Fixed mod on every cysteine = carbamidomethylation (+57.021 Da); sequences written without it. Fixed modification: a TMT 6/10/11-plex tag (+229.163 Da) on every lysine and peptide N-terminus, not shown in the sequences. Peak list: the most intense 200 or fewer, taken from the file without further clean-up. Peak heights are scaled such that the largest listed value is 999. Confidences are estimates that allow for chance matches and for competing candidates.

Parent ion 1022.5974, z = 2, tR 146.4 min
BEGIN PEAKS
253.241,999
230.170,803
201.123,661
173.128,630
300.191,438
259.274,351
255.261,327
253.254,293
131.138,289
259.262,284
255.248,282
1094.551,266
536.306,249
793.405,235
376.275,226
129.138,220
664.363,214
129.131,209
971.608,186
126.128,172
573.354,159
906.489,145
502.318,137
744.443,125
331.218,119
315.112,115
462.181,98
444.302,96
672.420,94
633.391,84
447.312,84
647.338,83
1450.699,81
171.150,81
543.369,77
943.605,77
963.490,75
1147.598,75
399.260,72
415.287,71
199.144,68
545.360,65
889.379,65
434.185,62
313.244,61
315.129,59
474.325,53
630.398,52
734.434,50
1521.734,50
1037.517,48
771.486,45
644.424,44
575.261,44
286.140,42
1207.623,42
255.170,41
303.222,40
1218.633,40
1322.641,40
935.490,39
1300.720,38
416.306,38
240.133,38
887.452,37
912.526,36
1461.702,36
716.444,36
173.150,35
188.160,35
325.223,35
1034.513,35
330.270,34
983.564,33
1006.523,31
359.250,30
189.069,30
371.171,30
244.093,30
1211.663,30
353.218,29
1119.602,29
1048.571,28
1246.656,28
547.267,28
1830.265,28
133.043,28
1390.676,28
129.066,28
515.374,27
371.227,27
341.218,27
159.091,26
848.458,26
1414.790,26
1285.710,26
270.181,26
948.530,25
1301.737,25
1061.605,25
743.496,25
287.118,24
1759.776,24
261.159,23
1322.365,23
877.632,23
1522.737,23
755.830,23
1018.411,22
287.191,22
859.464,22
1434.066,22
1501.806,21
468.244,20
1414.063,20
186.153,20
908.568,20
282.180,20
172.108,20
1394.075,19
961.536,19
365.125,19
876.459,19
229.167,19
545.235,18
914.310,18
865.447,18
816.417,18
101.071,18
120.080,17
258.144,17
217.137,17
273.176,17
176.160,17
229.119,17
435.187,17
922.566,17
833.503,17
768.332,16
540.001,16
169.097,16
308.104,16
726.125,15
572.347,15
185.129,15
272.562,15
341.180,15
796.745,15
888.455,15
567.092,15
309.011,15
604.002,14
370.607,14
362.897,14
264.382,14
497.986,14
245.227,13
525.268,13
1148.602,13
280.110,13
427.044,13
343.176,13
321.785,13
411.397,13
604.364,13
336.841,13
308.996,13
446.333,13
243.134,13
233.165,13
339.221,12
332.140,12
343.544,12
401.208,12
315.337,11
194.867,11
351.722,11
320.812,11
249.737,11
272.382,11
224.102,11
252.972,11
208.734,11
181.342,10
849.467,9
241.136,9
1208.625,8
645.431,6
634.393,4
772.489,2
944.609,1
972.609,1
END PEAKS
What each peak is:
| m/z | ion |
|---|---|
| 126.13 | tag reporter |
| 129.13 | tag reporter |
| 129.14 | tag reporter |
| 131.14 | tag reporter |
| 159.09 | immonium W |
| 230.17 | tag ion |
| 303.22 | a1+ |
| 331.22 | b1+ |
| 359.25 | y1-NH3+ |
| 376.28 | y1+ |
| 416.31 | a2+ |
| 444.30 | b2+ |
| 447.31 | y2+ |
| 515.37 | a3+ |
| 543.37 | b3+ |
| 630.40 | b4+ |
| 633.39 | y3+ |
| 634.39 | y3+ 13C |
| 716.44 | a5+ |
| 734.43 | y4+ |
| 744.44 | b5+ |
| 833.50 | y5+ |
| 912.53 | b7+ |
| 948.53 | y6+ |
| 983.56 | b8+ |
| 1061.61 | y7+ |
| 1211.66 | b10+ |
| 1300.72 | y10+ |
| 1414.79 | y11+ |
| 1501.81 | y12+ |
Peptide matches:
1. TIVSNPAAIDVTWAK (prob. 0.90)
PTMs: only the fixed ones
Calculated monoisotopic mass: 2043.1770 Da
Precursor mass error: +1.6 ppm
Explained intensity: 24%
Cleavages seen: 13 of 14
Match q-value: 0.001
Neutral mass: 2043.180 Da
Cleavage: one end was not made by the enzyme
Order not fixed by the main ion series: P6-A7

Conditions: The sample comes from Mytilus galloprovincialis. Conditions of this sample: material: oocytes; multiplexed conditions: seawater control, DMSO 1.5 M, ethylene glycol 1.5 M, each cryoprotectant with flash freezing or monitored slow freezing; fraction: 6. Proteolytic enzyme: trypsin. The mass spectrometer was LTQ Orbitrap Elite.